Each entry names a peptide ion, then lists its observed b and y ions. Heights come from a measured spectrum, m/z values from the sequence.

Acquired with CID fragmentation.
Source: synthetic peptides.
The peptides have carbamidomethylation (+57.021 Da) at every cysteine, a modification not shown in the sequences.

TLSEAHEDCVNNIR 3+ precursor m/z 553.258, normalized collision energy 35
215.139 ... 70 (b2)
516.289 ... 50 (y4)
614.280 ... 20 (y10^2)
615.357 ... 20 (y5)
678.802 ... 20 (y11^2)
722.318 ... 999 (y12^2)

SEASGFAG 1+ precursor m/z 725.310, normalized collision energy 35
288.119 ... 40 (b3)
351.166 ... 20 (y4)
375.151 ... 30 (b4)
432.173 ... 50 (b5)
438.198 ... 110 (y5)
509.235 ... 230 (y6)
579.241 ... 839 (b6)
650.278 ... 999 (b7)

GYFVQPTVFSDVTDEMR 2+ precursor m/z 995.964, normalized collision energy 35
368.160 ... 90 (b3)
435.202 ... 10 (y3)
467.229 ... 80 (b4)
550.229 ... 30 (y4)
595.287 ... 80 (b5)
651.277 ... 40 (y5)
692.340 ... 10 (b6)
698.824 ... 20 (y12^2)
750.345 ... 30 (y6)
762.854 ... 70 (y13^2)
793.388 ... 20 (b7)
812.388 ... 30 (y14^2)
865.372 ... 30 (y7)
885.922 ... 50 (y15^2)
892.456 ... 120 (b8)
952.404 ... 110 (y8)
1039.525 ... 50 (b9)
1099.472 ... 290 (y9)
1126.557 ... 20 (b10)
1198.541 ... 40 (y10)
1241.584 ... 20 (b11)
1299.589 ... 30 (y11)
1340.652 ... 30 (b12)
1396.641 ... 999 (y12)
1441.700 ... 10 (b13)
1524.700 ... 130 (y13)
1556.727 ... 20 (b14)
1623.768 ... 20 (y14)
1816.810 ... 10 (b16)

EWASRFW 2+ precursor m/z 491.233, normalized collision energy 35
205.097 ... 999 (y1)
298.153 ... 535 (y4^2)
316.129 ... 107 (b2)
333.672 ... 178 (y5^2)
352.166 ... 500 (y2)
389.188 ... 107 (b6^2)
426.711 ... 36 (y6^2)
474.198 ... 500 (b4)
508.267 ... 500 (y3)
595.299 ... 928 (y4)
666.336 ... 820 (y5)
777.368 ... 178 (b6)

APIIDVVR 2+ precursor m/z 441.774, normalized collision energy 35
169.097 ... 140 (b2)
175.119 ... 130 (y1)
274.187 ... 40 (y2)
282.181 ... 170 (b3)
357.729 ... 140 (y6^2)
373.256 ... 80 (y3)
395.265 ... 120 (b4)
406.255 ... 999 (y7^2)
488.283 ... 470 (y4)
510.292 ... 40 (b5)
601.367 ... 619 (y5)
609.361 ... 30 (b6)
708.429 ... 150 (b7)
714.451 ... 420 (y6)
811.504 ... 20 (y7)

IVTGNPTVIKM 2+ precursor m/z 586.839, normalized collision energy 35
213.160 ... 200 (b2)
278.153 ... 529 (y2)
314.207 ... 60 (b3)
371.229 ... 10 (b4)
391.237 ... 270 (y3)
480.763 ... 270 (y9^2)
485.272 ... 120 (b5)
490.306 ... 60 (y4)
512.313 ... 50 (b10^2)
530.297 ... 70 (y10^2)
683.372 ... 30 (b7)
688.406 ... 200 (y6)
782.441 ... 180 (b8)
802.449 ... 60 (y7)
859.471 ... 150 (y8)
895.525 ... 649 (b9)
960.518 ... 999 (y9)
1023.620 ... 40 (b10)
1059.587 ... 20 (y10)

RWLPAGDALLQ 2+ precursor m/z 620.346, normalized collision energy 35
260.160 ... 340 (y2)
341.195 ... 10 (b6^2)
343.188 ... 40 (b2)
373.245 ... 50 (y3)
434.227 ... 50 (b8^2)
444.282 ... 80 (y4)
456.272 ... 769 (b3)
490.769 ... 410 (b9^2)
547.311 ... 959 (b10^2)
553.325 ... 20 (b4)
559.309 ... 10 (y5)
681.383 ... 30 (b6)
784.420 ... 749 (y8)
796.410 ... 80 (b7)
867.447 ... 180 (b8)
897.504 ... 50 (y9)
980.531 ... 779 (b9)
1093.615 ... 999 (b10)

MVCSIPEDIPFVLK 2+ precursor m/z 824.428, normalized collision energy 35
391.147 ... 30 (b3)
478.179 ... 20 (b4)
591.263 ... 120 (b5)
603.386 ... 60 (y5)
709.373 ... 50 (y12^2)
716.471 ... 20 (y6)
1045.469 ... 30 (b9)
1057.593 ... 999 (y9)
1170.677 ... 20 (y10)
1257.709 ... 30 (y11)
1388.659 ... 10 (b12)

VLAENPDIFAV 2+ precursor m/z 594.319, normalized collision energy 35
189.123 ... 200 (y2)
284.197 ... 50 (b3)
336.192 ... 400 (y3)
413.239 ... 150 (b4)
449.276 ... 150 (y4)
527.282 ... 700 (b5)
564.303 ... 150 (y5)
661.356 ... 450 (y6)
739.362 ... 50 (b7)
775.398 ... 200 (y7)
852.446 ... 850 (b8)
999.515 ... 999 (b9)
1070.552 ... 450 (b10)

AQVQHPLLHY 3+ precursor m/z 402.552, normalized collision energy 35
182.081 ... 40 (y1)
200.103 ... 210 (b2)
282.648 ... 10 (b5^2)
299.171 ... 50 (b3)
321.684 ... 110 (y5^2)
387.716 ... 30 (b7^2)
390.214 ... 50 (y6^2)
454.243 ... 140 (y7^2)
503.777 ... 999 (y8^2)
512.788 ... 70 (b9^2)
564.289 ... 30 (b5)
567.806 ... 40 (y9^2)
642.361 ... 40 (y5)
779.420 ... 30 (y6)

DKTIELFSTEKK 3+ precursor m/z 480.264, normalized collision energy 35
147.113 ... 62 (y1)
229.634 ... 25 (b4^2)
244.129 ... 150 (b2)
253.153 ... 50 (y4^2)
275.208 ... 437 (y2)
294.155 ... 12 (b5^2)
296.669 ... 175 (y5^2)
345.177 ... 37 (b3)
350.697 ... 37 (b6^2)
370.203 ... 387 (y6^2)
404.250 ... 75 (y3)
424.232 ... 87 (b7^2)
426.745 ... 525 (y7^2)
458.261 ... 100 (b4)
467.748 ... 37 (b8^2)
491.266 ... 100 (y8^2)
505.298 ... 275 (y4)
547.808 ... 312 (y9^2)
582.793 ... 62 (b10^2)
587.304 ... 450 (b5)
592.330 ... 999 (y5)
598.332 ... 937 (y10^2)
646.840 ... 50 (b11^2)
662.380 ... 25 (y11^2)
700.388 ... 612 (b6)
739.398 ... 400 (y6)
847.456 ... 137 (b7)
852.483 ... 87 (y7)
934.488 ... 25 (b8)
981.525 ... 62 (y8)
1035.536 ... 12 (b9)
1164.578 ... 25 (b10)

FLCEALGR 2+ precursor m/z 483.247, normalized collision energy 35
175.119 ... 10 (y1)
232.140 ... 100 (y2)
261.160 ... 250 (b2)
345.224 ... 100 (y3)
353.171 ... 280 (y6^2)
409.713 ... 70 (y7^2)
416.262 ... 130 (y4)
421.190 ... 140 (b3)
545.304 ... 250 (y5)
550.233 ... 40 (b4)
621.270 ... 50 (b5)
705.335 ... 999 (y6)
734.354 ... 70 (b6)
791.376 ... 10 (b7)
818.419 ... 30 (y7)